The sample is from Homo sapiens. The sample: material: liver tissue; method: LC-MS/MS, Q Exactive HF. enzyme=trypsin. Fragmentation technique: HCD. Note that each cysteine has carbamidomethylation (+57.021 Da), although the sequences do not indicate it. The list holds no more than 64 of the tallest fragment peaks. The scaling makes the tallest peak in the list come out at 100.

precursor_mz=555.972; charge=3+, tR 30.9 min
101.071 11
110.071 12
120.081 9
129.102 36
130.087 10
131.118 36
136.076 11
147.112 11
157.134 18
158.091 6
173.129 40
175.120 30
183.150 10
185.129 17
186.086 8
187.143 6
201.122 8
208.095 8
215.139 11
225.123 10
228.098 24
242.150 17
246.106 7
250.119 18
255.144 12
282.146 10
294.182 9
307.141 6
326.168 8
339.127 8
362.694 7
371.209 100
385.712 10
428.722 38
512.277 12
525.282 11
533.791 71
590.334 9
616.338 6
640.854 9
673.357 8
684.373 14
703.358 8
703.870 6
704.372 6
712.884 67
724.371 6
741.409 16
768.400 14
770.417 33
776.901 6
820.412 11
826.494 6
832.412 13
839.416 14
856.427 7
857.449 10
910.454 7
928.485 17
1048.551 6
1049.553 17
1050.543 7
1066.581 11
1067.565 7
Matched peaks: 101.071 -> immonium Q; 158.091 -> y1-NH3; 175.120 -> y1; 186.086 -> internal-QG; 187.143 -> internal-TI-CO; 215.139 -> internal-TI; 225.123 -> b2-NH3; 228.098 -> internal-GST-H2O; 242.150 -> b2; 246.106 -> internal-GST; 282.146 -> b3-NH3; 326.168 -> internal-PIN(deam); 362.694 -> y6-NH3^2+; 371.209 -> y6^2+; 428.722 -> y7^2+; 533.791 -> y9^2+; 590.334 -> y10^2+; 640.854 -> b12^2+; 684.373 -> y12^2+; 704.372 -> y13-NH3^2+; 712.884 -> y13^2+; 741.409 -> y6; 768.400 -> y14-NH3^2+; 839.416 -> y7-NH3; 1049.553 -> y9-NH3; 1066.581 -> y9
Sequence: IQGSTIPIN(deam)QARPNR
Probability correct: 95%
PTMs: deamidation on N9
Formula: C70H120N24O23
Calculated monoisotopic mass: 1664.8958 Da
Explained intensity: 53%
Cleavages seen: 8 of 14